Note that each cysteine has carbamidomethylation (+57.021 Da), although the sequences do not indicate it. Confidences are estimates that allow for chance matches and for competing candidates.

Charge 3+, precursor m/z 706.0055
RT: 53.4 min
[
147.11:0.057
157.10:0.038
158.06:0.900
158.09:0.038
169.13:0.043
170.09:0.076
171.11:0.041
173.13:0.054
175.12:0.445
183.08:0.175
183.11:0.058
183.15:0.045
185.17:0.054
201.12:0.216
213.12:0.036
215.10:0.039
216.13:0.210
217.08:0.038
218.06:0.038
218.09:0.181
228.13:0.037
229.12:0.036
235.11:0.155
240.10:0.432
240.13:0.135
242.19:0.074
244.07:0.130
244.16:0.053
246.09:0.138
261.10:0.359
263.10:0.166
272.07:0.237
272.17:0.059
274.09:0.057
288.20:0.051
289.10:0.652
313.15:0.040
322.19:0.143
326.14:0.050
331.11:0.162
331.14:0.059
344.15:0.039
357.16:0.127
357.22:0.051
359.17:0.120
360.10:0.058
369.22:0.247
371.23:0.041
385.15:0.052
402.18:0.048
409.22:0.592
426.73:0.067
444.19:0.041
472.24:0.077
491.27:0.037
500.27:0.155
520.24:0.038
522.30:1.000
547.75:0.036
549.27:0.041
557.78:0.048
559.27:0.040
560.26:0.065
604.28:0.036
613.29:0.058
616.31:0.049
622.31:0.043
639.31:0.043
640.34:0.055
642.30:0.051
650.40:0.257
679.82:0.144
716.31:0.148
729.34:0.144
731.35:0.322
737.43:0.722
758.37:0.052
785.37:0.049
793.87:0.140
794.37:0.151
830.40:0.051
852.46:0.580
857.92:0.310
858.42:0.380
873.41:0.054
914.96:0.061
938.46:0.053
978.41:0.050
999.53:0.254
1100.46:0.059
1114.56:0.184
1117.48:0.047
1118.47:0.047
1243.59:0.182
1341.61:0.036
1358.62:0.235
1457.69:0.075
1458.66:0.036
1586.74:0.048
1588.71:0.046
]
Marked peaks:
175.12,y1+ +R
322.19,y2+ +F
409.22,y3+ +S
522.30,y4+ +L
650.40,y5+ +K
737.43,y6+ +S
369.22,y6++
852.46,y7+ +D
426.73,y7++
999.53,y8+ +F
500.27,y8++
1114.56,y9+ +D
557.78,y9++
1243.59,y10+ +E
622.31,y10++
1358.62,y11+ +D
679.82,y11++
1457.69,y12+ +V
729.34,y12++
1586.74,y13+ +E
793.87,y13++
857.92,y14++ +K
158.06,b1+ +[Carbamyl]-N
289.10,b2+ +M
402.18,b3+ +I
873.41,b7+
1117.48,b9+ +ED
158.09,y1-NH3+
549.27,y9-NH3++
613.29,y10-H2O++
1341.61,y11-NH3+
785.37,y13-NH3++
272.07,b2-NH3+
385.15,b3-NH3+
642.30,b5-NH3+
1100.46,b9-NH3+
261.10,a2+
173.13,internal LS-CO
183.11,internal LS-H2O
201.12,internal LS
215.10,internal VD
216.13,internal SK
229.12,internal EV
235.11,internal SF
242.19,internal IK
263.10,internal DF
326.14,internal EVD-H2O
344.15,internal EVD
360.10,internal DED
371.23,internal IKE
472.24,internal KEVD
794.37,y13++ isotope
858.42,y14++ isotope
Proposed peptide: [Carbamyl]-NMIKEVDEDFDSKLSFR (confidence 99%)
Chemical formula: C91H142N24O32S
Precursor mass error: +0.2 ppm
Bonds covered: 16 of 16
Source protein: EF-hand domain-containing protein D2 (EFHD2, Q96C19)
Protein positions: 135-151
Taxon: Homo sapiens
Order not shown by the fragments: none

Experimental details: Derived from Homo sapiens. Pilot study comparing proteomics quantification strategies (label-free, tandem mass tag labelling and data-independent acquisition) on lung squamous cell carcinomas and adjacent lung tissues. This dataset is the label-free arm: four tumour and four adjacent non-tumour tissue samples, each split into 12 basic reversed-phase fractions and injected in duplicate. Experimental condition: material: lung tissue; clinical group: lung squamous cell carcinoma tumor; method: label-free LC-MS/MS, Q Exactive, basic reversed-phase fractionation; fraction: bRPLC fraction 02. Digestion protease: trypsin. Fragmentation technique: HCD.